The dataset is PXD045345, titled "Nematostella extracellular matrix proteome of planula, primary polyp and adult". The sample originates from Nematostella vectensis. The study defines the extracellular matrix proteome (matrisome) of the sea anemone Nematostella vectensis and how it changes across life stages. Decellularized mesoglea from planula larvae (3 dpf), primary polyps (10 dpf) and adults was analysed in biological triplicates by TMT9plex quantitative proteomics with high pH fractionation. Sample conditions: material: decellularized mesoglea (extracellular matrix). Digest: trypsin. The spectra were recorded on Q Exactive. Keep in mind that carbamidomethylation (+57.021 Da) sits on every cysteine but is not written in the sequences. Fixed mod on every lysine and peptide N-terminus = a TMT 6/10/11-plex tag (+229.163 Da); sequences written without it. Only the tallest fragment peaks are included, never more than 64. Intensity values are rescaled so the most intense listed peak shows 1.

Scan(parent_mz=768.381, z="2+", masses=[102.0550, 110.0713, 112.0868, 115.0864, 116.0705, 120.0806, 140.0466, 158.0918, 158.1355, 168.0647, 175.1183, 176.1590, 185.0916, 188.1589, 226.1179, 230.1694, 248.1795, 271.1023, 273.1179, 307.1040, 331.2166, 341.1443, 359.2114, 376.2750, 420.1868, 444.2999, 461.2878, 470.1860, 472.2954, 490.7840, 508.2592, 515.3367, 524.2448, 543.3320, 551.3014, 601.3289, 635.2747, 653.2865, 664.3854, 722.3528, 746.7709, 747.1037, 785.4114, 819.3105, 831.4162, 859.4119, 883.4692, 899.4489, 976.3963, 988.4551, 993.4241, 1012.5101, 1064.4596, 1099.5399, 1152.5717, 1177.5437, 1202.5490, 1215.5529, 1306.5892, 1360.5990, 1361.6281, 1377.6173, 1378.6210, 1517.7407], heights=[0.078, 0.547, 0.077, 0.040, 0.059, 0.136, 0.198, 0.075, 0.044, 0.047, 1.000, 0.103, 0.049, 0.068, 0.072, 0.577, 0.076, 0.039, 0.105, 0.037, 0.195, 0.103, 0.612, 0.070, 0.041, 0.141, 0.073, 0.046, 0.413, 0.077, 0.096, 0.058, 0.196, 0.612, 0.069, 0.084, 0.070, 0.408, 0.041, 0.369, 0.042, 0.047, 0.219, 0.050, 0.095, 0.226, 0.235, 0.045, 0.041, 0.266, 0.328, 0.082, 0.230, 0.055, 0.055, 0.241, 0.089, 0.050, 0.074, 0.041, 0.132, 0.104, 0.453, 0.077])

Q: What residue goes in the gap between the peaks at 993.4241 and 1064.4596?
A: Gap: 71.0355 | Match: alanine (A) | Residue mass: 71.0371

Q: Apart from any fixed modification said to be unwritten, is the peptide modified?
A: No, none.

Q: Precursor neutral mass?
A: In daltons, 1534.747, from (m/z − 1.00728) × 2.

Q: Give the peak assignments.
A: 175.1183: y1, 524.2448: y4, 653.2865: y5, 993.4241: y8, 1064.4596: y9, 1177.5437: y10, 359.2114: b1, 472.2954: b2, 543.3320: b3, 883.4692: b6, 1012.5101: b7, 1099.5399: b8, 1361.6281: b10, 158.0918: y1-NH3, 273.1179: y2-NH3, 420.1868: y3-NH3, 635.2747: y5-H2O, 976.3963: y8-NH3, 331.2166: a1, 444.2999: a2, 515.3367: a3, 226.1179: PQ internal, 341.1443: PQD internal, 470.1860: PQDE internal, 102.0550: imm. E, 112.0868: imm. R-NH3, 120.0806: imm. F, 230.1694: cleaved tag

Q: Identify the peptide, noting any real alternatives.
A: EIAPQDESFDR
Confidence in the match: very high